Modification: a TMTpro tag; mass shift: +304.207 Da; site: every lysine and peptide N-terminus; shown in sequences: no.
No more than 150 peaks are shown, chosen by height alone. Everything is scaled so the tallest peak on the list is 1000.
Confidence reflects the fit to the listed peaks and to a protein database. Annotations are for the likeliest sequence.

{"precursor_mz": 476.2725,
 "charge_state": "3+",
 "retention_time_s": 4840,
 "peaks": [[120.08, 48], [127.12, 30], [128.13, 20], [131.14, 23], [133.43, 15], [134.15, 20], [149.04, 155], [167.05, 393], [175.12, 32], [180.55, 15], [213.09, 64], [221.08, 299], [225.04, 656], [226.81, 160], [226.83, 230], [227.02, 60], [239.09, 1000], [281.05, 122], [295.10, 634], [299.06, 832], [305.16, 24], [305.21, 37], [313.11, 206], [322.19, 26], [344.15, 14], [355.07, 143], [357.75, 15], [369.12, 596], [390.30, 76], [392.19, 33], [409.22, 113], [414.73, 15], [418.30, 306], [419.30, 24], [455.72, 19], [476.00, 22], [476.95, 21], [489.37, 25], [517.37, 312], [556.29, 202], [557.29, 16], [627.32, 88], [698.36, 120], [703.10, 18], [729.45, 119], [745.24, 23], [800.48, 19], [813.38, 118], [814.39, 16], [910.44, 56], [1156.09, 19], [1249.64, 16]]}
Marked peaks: 120.08 immonium F | 127.12 reporter | 128.13 reporter | 131.14 reporter | 134.15 reporter | 175.12 y1 | 305.16 y2-NH3 | 305.21 tag ion | 322.19 y2 | 390.30 a1 | 392.19 y3-NH3 | 409.22 y3 | 418.30 b1 | 419.30 b1 isotope | 455.72 y8++ | 489.37 a2 | 517.37 b2 | 556.29 y4 | 557.29 y4 isotope | 627.32 y5 | 698.36 y6 | 729.45 b4 | 800.48 b5 | 813.38 y7 | 814.39 y7 isotope | 910.44 y8
Best hit: IVPDAAFSFR - 0.50; LVPDAAFSFR - 0.50
These differ only by I and L, which have the same mass.

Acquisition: enzyme=trypsin. The mass spectrometer used for acquisition was Orbitrap Fusion Lumos.